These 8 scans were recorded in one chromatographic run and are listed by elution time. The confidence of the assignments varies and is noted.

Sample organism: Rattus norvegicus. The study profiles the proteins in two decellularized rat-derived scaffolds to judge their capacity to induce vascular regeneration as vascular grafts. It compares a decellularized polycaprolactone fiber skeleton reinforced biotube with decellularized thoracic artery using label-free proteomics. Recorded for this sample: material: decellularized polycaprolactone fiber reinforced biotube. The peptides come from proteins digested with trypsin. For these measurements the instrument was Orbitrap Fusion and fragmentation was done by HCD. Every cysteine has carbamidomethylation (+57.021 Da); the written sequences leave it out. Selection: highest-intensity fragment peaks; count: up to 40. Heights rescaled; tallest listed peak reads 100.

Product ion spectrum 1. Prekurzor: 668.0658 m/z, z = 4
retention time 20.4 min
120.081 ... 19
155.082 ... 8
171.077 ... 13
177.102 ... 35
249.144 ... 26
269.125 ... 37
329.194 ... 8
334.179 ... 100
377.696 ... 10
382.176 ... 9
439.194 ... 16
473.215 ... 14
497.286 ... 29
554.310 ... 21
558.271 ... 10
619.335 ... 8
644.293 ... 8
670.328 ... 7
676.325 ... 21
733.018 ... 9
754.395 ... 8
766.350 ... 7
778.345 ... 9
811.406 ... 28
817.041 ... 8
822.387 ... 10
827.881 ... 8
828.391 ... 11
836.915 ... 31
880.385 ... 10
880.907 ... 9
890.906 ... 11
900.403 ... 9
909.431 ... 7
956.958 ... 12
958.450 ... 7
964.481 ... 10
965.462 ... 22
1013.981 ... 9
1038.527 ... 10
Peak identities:
- 329.194: y3
- 497.286: y5
- 249.144: y5²⁺
- 554.310: y6
- 334.179: y7²⁺
- 754.395: y8
- 377.696: y8²⁺
- 811.406: y9
- 1038.527: y12
- 836.915: y19²⁺
- 558.271: y19³⁺
- 965.462: y22²⁺
- 1013.981: y23²⁺
- 676.325: y23³⁺
- 733.018: y25³⁺
- 822.387: y28³⁺
- 473.215: b5
- 880.385: b20²⁺
- 958.450: b22²⁺
- 964.481: y11-NH3
- 828.391: y19-NH3²⁺
- 956.958: y22-NH3²⁺
- 177.102: a2
- 155.082: internal PG
- 171.077: internal P(ox)G
- 269.125: internal PGN
- 439.194: internal PGNP(ox)G
- 120.081: imm F
Proposed sequence: GFPGNP(ox)GPP(ox)GSP(ox)GAAGHQGAVGSP(ox)GPAGPR
Confidence in the match: 0.35

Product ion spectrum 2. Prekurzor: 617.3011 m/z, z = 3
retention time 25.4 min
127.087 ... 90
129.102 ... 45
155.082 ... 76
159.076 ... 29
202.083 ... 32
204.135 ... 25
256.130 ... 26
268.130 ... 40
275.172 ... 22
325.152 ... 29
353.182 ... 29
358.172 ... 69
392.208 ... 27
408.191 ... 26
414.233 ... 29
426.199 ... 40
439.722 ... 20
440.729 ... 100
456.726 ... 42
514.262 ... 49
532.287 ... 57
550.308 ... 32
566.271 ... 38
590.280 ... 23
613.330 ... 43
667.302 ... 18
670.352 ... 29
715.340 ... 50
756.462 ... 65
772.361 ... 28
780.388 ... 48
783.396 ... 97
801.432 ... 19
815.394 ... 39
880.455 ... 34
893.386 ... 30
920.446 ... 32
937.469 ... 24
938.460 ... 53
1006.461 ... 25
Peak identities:
- 204.135: y2
- 275.172: y3
- 613.330: y7
- 670.352: y8
- 783.396: y9
- 392.208: y9²⁺
- 880.455: y10
- 440.729: y10²⁺
- 937.469: y11
- 159.076: b2
- 129.102: y1-H2O
- 920.446: y11-NH3
- 256.130: internal TGP
- 268.130: internal GPP(ox)
- 325.152: internal GPP(ox)G
Proposed sequence: TGP(ox)P(ox)GP(ox)SGITGPP(ox)GPP(ox)GAAGK
Confidence in the match: 0.30

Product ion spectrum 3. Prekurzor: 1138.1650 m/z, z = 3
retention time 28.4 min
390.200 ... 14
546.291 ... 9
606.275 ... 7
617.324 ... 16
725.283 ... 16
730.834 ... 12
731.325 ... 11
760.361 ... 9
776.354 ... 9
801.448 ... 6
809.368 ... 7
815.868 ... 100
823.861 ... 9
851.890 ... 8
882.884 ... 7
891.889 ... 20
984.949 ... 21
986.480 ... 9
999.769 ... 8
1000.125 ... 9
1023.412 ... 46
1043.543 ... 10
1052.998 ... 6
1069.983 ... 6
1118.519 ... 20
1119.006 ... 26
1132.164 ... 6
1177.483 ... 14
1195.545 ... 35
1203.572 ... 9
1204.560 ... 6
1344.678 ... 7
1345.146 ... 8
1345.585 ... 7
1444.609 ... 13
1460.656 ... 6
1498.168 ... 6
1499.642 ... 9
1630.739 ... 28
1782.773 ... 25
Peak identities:
- 390.200: y4
- 546.291: y6
- 617.324: y7
- 801.448: y9
- 1043.543: y13
- 1203.572: y14
- 1460.656: y16
- 730.834: y16²⁺
- 1630.739: y18
- 815.868: y18²⁺
- 984.949: y22²⁺
- 1069.983: y24²⁺
- 1118.519: y25²⁺
- 1195.545: y27²⁺
- 1498.168: y33²⁺
- 725.283: b8
- 1023.412: b11
- 1177.483: b13
- 1444.609: b16
- 1782.773: b20
- 891.889: b20²⁺
- 1345.585: y15-H2O
- 882.884: b20-H2O²⁺
- 1132.164: precursor-H2O³⁺
Proposed sequence: GSEGSP(ox)GHP(ox)GQPGPP(ox)GPP(ox)GAP(ox)GPCCGGGAAIAGVGGEK
Confidence in the match: 0.35

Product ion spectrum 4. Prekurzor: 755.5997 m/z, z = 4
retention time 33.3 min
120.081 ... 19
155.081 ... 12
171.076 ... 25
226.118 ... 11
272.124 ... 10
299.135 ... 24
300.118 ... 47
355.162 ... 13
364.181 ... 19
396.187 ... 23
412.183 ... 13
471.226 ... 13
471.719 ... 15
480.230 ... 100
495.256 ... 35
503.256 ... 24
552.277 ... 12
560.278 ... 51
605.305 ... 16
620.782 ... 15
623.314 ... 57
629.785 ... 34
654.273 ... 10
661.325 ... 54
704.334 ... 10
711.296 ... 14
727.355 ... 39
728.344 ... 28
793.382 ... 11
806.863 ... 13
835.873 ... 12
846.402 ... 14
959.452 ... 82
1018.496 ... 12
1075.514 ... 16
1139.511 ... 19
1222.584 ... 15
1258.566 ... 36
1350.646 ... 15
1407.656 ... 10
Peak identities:
- 503.256: y5
- 560.278: y6
- 661.325: y7
- 846.402: y9
- 959.452: y10
- 480.230: y10²⁺
- 1258.566: y13
- 629.785: y13²⁺
- 806.863: y17²⁺
- 155.081: b2
- 396.187: b5
- 495.256: b6
- 552.277: b7
- 623.314: b8
- 793.382: b10
- 1018.496: b12
- 1075.514: b13
- 1222.584: b14
- 1350.646: b15
- 1407.656: b16
- 471.226: y10-H2O²⁺
- 471.719: y10-NH3²⁺
- 620.782: y13-H2O²⁺
- 605.305: b8-H2O
- 171.076: internal P(ox)G
- 226.118: internal PQ
- 272.124: internal TGP(ox)
- 299.135: internal P(ox)GQ
- 300.118: internal GEP(ox)
- 355.162: internal PAGE
- 120.081: imm F
Proposed sequence: GPP(ox)GAVGAP(ox)GPQGFQGPAGEP(ox)GEP(ox)GQTGP(ox)AGSR
Confidence in the match: 0.65
Other possibilities: GP(ox)PGAVGAP(ox)GPQGFQGPAGEP(ox)GEP(ox)GQTGP(ox)AGSR (0.05)
Same sequence; the site is what is uncertain.

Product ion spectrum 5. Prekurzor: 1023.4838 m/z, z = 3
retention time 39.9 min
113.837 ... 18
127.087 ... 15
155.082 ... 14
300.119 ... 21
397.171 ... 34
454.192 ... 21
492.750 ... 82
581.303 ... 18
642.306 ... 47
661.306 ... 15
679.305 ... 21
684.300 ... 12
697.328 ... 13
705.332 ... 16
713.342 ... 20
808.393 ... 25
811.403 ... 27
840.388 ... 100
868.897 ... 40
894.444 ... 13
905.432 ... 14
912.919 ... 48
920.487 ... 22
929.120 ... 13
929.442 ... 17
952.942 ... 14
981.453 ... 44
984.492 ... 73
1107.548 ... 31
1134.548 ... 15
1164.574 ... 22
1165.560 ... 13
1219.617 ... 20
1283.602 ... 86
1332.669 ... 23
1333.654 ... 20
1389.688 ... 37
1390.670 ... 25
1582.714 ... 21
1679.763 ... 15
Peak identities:
- 984.492: y10
- 492.750: y10²⁺
- 1283.602: y13
- 642.306: y13²⁺
- 1582.714: y16
- 1679.763: y17
- 840.388: y17²⁺
- 868.897: y18²⁺
- 952.942: y20²⁺
- 981.453: y21²⁺
- 929.442: y30³⁺
- 155.082: b2
- 581.303: b6
- 894.444: b9
- 1107.548: b12
- 1164.574: b13
- 1332.669: b15
- 1389.688: b16
- 808.393: y17-CH4SO²⁺
- 127.087: a2
- 300.119: internal P(ox)GE
- 397.171: internal PP(ox)GE
Proposed sequence: GPQGLQGQQGGVGPAGPP(ox)GEP(ox)GEP(ox)GPM(ox)GPIGAR
Confidence in the match: 0.20
Other possibilities: GPQGLQGQQGGVGPAGPP(ox)GEP(ox)GEP(ox)GP(ox)MGPIGAR (0.10); GPQGLQGQQGGVGPAGPP(ox)GEP(ox)GEP(ox)GPMGP(ox)IGAR (0.10)
Same sequence; the site is what is uncertain.

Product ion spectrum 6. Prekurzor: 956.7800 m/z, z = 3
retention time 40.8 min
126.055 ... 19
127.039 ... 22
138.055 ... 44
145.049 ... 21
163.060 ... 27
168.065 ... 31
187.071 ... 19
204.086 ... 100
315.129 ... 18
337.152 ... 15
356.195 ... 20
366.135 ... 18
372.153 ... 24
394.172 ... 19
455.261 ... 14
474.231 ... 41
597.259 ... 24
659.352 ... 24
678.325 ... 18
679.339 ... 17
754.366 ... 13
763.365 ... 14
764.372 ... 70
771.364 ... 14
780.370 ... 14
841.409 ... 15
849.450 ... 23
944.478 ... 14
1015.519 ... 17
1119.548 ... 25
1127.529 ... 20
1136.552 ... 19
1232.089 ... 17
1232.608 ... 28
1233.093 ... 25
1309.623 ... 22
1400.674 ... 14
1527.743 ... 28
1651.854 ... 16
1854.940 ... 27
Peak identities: none made
Proposed sequence: no confident match

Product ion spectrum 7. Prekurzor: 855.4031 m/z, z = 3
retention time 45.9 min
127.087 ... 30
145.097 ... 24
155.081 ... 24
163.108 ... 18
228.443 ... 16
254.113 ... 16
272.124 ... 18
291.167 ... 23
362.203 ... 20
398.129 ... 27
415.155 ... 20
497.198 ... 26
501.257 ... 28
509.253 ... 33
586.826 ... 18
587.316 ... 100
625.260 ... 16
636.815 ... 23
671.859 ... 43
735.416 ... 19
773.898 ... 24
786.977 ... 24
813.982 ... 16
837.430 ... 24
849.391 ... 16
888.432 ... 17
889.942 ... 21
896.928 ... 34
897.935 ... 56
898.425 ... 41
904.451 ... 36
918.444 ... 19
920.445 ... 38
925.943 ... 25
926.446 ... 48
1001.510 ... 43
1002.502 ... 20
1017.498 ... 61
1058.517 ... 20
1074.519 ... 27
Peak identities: none made
Proposed sequence: no reliable match

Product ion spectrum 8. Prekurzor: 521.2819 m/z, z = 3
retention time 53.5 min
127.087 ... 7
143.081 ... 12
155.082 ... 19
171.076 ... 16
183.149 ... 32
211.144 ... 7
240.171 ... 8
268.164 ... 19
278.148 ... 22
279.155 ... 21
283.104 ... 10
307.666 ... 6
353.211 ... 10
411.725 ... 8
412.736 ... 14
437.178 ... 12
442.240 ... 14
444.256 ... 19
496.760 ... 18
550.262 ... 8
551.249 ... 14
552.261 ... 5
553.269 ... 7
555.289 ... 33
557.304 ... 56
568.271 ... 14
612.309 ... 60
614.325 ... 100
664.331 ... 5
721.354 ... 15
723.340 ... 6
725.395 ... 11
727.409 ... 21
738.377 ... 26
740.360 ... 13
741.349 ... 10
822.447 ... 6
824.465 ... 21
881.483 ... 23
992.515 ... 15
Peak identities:
- 444.256: y4
- 557.304: y5
- 279.155: y5²⁺
- 614.325: y6
- 307.666: y6²⁺
- 727.409: y7
- 824.465: y8
- 412.736: y8²⁺
- 881.483: y9
- 568.271: b6
- 738.377: b8
- 283.104: b3-H2O
- 437.178: b5-H2O
- 550.262: b6-H2O
- 551.249: b6-NH3
- 664.331: b7-NH3
- 721.354: b8-NH3
- 127.087: internal PG-CO
- 143.081: internal GP(ox)-CO
- 155.082: internal PG
- 171.076: internal GP(ox)
- 183.149: internal PI-CO
- 211.144: internal PI
- 268.164: internal PGL
Proposed sequence: EGNPGLLGPIGP(ox)P(ox)GVR
Confidence in the match: 0.40